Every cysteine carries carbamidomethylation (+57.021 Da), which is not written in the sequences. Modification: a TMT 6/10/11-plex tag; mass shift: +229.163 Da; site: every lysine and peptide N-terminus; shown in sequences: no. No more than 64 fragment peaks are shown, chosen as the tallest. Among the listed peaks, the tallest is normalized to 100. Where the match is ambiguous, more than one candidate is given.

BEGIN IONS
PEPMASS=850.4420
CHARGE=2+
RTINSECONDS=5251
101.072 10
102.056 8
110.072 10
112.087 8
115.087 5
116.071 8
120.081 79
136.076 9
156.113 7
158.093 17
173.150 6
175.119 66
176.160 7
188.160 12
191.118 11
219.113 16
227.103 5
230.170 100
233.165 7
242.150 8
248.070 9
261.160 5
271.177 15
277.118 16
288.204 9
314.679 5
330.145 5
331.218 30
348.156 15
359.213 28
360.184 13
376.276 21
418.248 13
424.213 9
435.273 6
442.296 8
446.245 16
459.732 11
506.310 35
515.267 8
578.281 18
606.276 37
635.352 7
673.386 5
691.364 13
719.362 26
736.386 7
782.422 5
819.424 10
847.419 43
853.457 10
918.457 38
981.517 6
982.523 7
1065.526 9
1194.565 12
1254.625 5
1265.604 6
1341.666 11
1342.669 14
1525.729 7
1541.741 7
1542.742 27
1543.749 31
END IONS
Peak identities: 175.119 (y1 +R); 288.204 (y2 +L); 435.273 (y3 +F); 506.310 (y4 +A); 635.352 (y5 +E); 782.422 (y6 +F); 853.457 (y7 +A); 981.517 (y8 +Q); 1254.625 (y10 +CL); 1341.666 (y11 +S); 359.213 (b1 +E); 446.245 (b2 +S); 606.276 (b3 +C); 719.362 (b4 +L); 847.419 (b5 +Q); 918.457 (b6 +A); 1065.526 (b7 +F); 1194.565 (b8 +E); 1265.604 (b9 +A); 158.093 (y1-NH3); 271.177 (y2-NH3); 331.218 (a1); 418.248 (a2); 578.281 (a3); 691.364 (a4); 819.424 (a5); 191.118 (internal AF-CO); 219.113 (internal AF); 233.165 (internal FL-CO); 242.150 (internal LQ); 248.070 (internal SC); 261.160 (internal FL); 277.118 (internal FE); 330.145 (internal AFE-H2O); 348.156 (internal AFE); 101.072 (imm(Q)); 102.056 (imm(E)); 112.087 (imm(R-NH3)); 120.081 (imm(F)); 230.170 (whole tag); 982.523 (y8 iso1); 1342.669 (y11 iso1)
Sequence: ESCLQAFEAFLR
Estimated probability: 0.99
Mods: only the fixed ones
Chemical formula: C73[13C]4H119N18[15N]O22S
Intensity explained: 78%
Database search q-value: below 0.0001
Taxon: Mus musculus
Neutral mass: 1698.869 Da
Residues whose order the peaks leave open: none

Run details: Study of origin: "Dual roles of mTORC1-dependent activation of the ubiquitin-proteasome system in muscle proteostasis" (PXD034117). Source species: Mus musculus. Sample conditions: material: skeletal muscle. Digestion: trypsin. The mass spectrometer used for acquisition was Q Exactive HF.